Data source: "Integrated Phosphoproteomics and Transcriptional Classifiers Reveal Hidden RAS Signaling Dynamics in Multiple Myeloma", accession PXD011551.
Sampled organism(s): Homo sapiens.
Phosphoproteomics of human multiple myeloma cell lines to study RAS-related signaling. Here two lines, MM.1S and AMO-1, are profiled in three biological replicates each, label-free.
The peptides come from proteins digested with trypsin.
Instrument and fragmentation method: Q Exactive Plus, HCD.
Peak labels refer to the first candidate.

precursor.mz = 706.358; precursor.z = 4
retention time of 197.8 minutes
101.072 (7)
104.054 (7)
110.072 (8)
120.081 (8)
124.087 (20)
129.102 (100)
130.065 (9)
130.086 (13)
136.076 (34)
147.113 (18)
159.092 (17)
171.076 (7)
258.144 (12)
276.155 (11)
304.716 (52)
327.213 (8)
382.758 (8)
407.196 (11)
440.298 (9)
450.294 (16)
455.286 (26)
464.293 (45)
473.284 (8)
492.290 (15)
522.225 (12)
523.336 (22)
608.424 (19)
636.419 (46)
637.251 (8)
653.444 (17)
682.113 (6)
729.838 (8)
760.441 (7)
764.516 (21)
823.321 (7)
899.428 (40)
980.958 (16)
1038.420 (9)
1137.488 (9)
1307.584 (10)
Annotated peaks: y1-H2O = 129.102; b6-H3PO4 = 636.419; b8-H3PO4²⁺ = 464.293; y15²⁺ = 899.428; imm(Y) = 136.076; b5-H3PO4 = 523.336; b7-H3PO4 = 764.516; y1 = 147.113; imm(W) = 159.092; y16²⁺ = 980.958; y1-NH3 = 130.086; y4 = 522.225; y2-H2O = 258.144; y3 = 407.196; y2 = 276.155; y8 = 1038.420; b4 = 440.298; y5 = 637.251; b7-H3PO4²⁺ = 382.758; y12²⁺ = 729.838; b3 = 327.213; imm(H) = 110.072; imm(M) = 104.054
Suggested sequence: RGILT(+79.97)LKYPIEHGIITNWDDMEK
Confidence in the match: confident
PTMs: phosphorylation on T5
Molecular formula: C124H197N32O39PS
Theoretical neutral mass: 2821.3874 Da
Cleavages seen: 11 of 22
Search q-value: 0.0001
Precursor neutral mass: 2821.403 Da